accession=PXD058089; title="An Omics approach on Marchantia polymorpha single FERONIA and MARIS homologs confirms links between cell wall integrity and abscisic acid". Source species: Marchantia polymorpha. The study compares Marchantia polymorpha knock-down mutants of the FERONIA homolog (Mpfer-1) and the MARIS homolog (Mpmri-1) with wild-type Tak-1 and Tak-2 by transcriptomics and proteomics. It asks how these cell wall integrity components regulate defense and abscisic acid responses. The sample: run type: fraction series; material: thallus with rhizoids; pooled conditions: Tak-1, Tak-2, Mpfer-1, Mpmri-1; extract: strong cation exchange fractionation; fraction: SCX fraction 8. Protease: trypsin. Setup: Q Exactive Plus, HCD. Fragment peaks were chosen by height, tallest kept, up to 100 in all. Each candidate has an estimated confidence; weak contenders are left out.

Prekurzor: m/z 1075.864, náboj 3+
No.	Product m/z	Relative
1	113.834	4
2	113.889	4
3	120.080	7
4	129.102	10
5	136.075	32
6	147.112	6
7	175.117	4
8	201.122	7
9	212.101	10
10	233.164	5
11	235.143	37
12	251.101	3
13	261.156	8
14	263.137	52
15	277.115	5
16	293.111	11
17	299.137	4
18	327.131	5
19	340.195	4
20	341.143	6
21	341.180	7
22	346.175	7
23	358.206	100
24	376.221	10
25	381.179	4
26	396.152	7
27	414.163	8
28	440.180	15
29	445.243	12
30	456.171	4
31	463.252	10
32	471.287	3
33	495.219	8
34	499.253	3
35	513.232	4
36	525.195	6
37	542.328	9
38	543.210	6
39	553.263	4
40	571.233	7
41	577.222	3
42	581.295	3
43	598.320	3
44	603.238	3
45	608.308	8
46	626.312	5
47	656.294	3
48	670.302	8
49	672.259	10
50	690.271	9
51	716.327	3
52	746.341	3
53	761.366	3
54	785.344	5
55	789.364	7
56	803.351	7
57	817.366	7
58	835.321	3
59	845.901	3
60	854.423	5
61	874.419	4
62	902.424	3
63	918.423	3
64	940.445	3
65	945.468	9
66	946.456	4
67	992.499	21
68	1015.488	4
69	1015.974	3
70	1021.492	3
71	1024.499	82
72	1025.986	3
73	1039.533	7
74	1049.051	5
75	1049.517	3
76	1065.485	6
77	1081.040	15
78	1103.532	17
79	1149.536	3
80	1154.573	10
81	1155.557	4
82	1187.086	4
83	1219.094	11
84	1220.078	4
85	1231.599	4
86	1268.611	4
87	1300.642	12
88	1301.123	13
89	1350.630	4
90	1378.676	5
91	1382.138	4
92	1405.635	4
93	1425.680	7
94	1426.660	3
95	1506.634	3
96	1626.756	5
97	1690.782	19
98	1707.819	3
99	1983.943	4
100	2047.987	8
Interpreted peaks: y(1)+ at 147.112, y(2)+ at 261.156, y(3)+ at 358.206, y(4)+ at 471.287, y(5)+ at 542.328, y(10)+ at 1103.532, y(15)++ at 854.423, y(17)++ at 940.445, y(19)+ at 2047.987, y(19)++ at 1024.499, y(20)++ at 1081.040, y(21)++ at 1154.573, y(22)++ at 1219.094, y(25)++ at 1425.680, b(2)+ at 263.137, b(3)+ at 376.221, b(4)+ at 463.252, b(5)+ at 626.312, b(7)+ at 918.423, b(8)+ at 1065.485, y(1)-H2O+ at 129.102, y(3)-H2O+ at 340.195, y(3)-NH3+ at 341.180, y(10)-CH4SO+ at 1039.533, y(19)-CH4SO++ at 992.499, y(19)-H2O++ at 1015.488, b(4)-H2O+ at 445.243, b(5)-H2O+ at 608.308, a(2)+ at 235.143, a(5)+ at 598.320, IS internal at 201.122, PN internal at 212.101, SY internal at 251.101, EF internal at 277.115, YE internal at 293.111, YY-CO internal at 299.137, YY internal at 327.131, PAGD internal at 341.143, SYY-H2O internal at 396.152, SYY internal at 414.163, YEF internal at 440.180, YYE internal at 456.171, YEFI internal at 553.263, PAGDTE internal at 571.233, YYEF internal at 603.238, imm(F) at 120.080, imm(Y) at 136.075
Peptide: YVISYYEFIPAGDTEVFKPM[+15.9949]TTDAIPNK
Estimated probability: 0.99
Modified residues: oxidation on M20; Intensity explained: 70%; Bond coverage: 16 of 27; Species: Marchantia polymorpha; Measured neutral mass: 3224.570 Da; Stretches of unproven order: Y1-V2, P10-A11, G12-D13, T14-K18, P19-D23